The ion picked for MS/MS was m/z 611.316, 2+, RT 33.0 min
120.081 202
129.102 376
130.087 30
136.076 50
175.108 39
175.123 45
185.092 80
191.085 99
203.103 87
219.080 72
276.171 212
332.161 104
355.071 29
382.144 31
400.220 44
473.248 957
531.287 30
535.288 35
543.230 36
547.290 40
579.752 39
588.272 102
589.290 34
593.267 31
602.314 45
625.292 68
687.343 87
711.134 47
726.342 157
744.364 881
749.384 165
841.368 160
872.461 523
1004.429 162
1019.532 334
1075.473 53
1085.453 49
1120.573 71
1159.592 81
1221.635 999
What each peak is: 473.248: y4, 588.272: y5, 687.343: y6, 744.364: y7, 872.461: y8, 1019.532: y9, 1120.573: y10, 203.103: b2, 535.288: b5, 749.384: b7, 185.092: b2-H2O, 332.161: b3-H2O, 175.108: a2, 602.314: p-H2O 2+, 276.171: int FK, 400.220: int KGVD, 120.081: immonium F
Match: TTFKGVDPNSR 0.99
Chemical formula: C52H84N16O18; Backbone bonds with an ion: 7 of 10; Protein: Jupiter microtubule associated homolog 1 (JPT1, Q9UK76); Location: 5-15; Organism: Homo sapiens; Order not shown by the fragments: P8-R11
Probable second peptide in the scan: M(ox)AYDTGYTER, 2+, precursor 611.76. Ions: 219.080: b2, 382.144: b3, 625.292: y5, 726.342: y6, 841.368: y7, 1004.429: y8, 1075.473: y9

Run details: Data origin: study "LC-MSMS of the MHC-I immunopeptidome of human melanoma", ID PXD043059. Species of origin: Homo sapiens. The sample: extract: MHC class I immunoprecipitated peptides. The peptides under study were measured in the absence of a protease digestion step. Instrument of acquisition: orbitrap.